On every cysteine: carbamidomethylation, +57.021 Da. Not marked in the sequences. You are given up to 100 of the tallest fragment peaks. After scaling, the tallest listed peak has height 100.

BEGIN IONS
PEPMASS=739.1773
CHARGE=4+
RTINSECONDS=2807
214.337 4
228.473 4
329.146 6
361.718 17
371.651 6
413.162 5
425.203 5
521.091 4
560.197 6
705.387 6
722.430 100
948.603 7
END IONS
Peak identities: y7 (722.430), y7^2 (361.718), y9 +LI (948.603), b3 +QAE (329.146), b4-NH3 (425.203)
Rank 1: QAELVSSHIAKQDIVITTALIPGRPAPK
Probability: 60%
Could also be: something else, probability 40%
Measured neutral mass: 2952.680 Da

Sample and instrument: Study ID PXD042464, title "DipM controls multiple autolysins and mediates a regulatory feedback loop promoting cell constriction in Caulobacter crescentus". Derived from Caulobacter vibrioides. Recorded for this sample: strain: NA1000 derivative; material: cells; extract: anti-FLAG co-immunoprecipitation after formaldehyde crosslinking. Protein cleavage by trypsin. How were the spectra acquired? On Q Exactive Plus, using HCD.